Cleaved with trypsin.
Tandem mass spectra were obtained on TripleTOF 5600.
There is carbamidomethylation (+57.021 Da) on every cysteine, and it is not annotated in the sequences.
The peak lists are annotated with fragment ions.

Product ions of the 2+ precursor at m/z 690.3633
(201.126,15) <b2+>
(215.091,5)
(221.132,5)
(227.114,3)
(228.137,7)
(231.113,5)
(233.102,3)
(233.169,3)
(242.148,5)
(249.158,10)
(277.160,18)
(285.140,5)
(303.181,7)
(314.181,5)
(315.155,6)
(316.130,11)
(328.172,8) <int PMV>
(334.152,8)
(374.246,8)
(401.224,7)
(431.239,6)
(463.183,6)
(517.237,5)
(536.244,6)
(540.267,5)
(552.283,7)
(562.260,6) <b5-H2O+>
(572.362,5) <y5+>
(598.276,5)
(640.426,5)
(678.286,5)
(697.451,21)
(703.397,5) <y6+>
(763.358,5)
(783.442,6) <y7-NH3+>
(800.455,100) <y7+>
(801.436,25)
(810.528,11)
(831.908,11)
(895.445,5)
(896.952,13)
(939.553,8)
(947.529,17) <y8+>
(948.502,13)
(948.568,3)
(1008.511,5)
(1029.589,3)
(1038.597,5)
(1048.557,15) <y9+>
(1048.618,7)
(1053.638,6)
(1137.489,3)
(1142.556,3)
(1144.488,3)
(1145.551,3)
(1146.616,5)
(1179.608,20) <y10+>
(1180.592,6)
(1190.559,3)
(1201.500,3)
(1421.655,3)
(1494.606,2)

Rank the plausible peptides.
VTMTFPMVNLAR (prob. 99%)

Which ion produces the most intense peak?
m/z 800.455 is identified as y7+, representing the last 7 residues (PMVNLAR), charge 1+.